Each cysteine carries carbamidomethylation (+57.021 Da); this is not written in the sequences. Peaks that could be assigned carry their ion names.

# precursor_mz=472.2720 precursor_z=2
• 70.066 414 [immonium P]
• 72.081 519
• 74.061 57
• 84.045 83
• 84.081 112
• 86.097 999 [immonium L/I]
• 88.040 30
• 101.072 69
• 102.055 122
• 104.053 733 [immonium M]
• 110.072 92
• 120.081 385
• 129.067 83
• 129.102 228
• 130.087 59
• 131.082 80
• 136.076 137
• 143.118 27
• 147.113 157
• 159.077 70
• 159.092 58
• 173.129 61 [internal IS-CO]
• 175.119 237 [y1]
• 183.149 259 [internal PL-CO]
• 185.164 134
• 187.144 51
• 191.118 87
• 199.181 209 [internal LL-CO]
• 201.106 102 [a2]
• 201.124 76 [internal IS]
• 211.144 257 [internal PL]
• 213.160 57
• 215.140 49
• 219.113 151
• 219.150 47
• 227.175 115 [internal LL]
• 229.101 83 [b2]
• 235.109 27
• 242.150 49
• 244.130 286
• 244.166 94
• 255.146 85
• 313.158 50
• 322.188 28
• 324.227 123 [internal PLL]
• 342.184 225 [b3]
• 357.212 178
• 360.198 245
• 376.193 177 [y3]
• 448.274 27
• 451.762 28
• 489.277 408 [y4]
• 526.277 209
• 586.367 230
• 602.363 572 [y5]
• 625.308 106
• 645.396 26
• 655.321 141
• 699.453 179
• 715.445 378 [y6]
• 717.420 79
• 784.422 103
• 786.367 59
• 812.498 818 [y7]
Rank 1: MPLLISNR
Match probability: 0.99
Modifications: none
Molecular formula: C41H74N12O11S
Calculated mass: 942.5321 Da
Error: -2.8 ppm
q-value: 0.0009
Precursor neutral mass: 942.529 Da
Order not shown by the fragments: S6-N7

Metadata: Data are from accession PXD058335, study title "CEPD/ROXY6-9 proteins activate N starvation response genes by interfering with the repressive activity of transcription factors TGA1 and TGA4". Sample species: Arabidopsis thaliana. Proteins were subjected to digestion with trypsin. Which instrument? Q Exactive HF. Note that fragments of known charge are reported as if singly charged.